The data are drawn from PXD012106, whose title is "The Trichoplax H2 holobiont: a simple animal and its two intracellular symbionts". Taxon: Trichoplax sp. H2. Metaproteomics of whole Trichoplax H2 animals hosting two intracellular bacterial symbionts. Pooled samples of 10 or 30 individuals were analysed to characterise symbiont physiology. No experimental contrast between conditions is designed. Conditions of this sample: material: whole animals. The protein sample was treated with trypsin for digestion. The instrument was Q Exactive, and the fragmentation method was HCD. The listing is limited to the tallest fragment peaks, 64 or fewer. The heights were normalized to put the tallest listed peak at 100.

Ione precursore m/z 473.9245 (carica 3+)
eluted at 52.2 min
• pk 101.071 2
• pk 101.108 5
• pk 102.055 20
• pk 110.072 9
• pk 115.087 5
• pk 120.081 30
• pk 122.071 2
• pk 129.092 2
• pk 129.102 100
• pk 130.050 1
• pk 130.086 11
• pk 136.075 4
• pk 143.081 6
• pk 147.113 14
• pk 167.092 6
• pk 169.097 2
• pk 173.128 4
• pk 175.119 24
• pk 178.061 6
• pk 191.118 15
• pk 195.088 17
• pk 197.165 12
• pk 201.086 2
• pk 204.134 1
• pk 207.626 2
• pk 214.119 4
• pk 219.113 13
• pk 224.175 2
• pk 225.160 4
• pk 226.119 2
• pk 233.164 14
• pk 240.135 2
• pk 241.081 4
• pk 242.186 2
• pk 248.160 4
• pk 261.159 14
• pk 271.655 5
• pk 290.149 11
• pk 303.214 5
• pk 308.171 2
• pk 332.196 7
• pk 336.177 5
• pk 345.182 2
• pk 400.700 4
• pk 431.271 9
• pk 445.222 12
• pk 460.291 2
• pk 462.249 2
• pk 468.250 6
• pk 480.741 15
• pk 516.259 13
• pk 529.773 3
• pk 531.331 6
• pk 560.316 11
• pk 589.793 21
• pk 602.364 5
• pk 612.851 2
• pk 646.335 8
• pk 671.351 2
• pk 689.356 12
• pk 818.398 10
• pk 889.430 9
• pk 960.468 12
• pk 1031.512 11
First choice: KLFAAAEEEQKR (confidence 0.99)
Modified residues: none; Formula: C62H102N18O20; Calculated monoisotopic mass: 1418.7518 Da; Cleavages seen: 11 of 11; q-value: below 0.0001; Neutral mass: 1418.752 Da; Order not shown by the fragments: none
Annotated peaks:
imm. F	120.081
y1+	175.119
y10++	589.793
imm. E	102.055
y8++	480.741
FA-CO internal	191.118
LF internal	261.159
LF-CO internal	233.164
y9++	516.259
FA internal	219.113
y8+	960.468
y7++	445.222
y5+	689.356
y4+	560.316
y9+	1031.512
FAA internal	290.149
y6+	818.398
y7+	889.430
y3+	431.271
y11++	646.335
LFA internal	332.196
b5+	531.331
precursor-NH3+++	468.250
AA internal	143.081
y5-H2O++	336.177
b6+	602.364
y4-H2O++	271.655
AA-CO internal	115.087
a1+	101.108
y2+	303.214
y6-H2O++	400.700
b2-NH3+	225.160
AAA internal	214.119
b4+	460.291
y5++	345.182
b2+	242.186
imm. Q	101.071
b2-H2O+	224.175
AE internal	201.086
y3-NH3++	207.626
y5-H2O+	671.351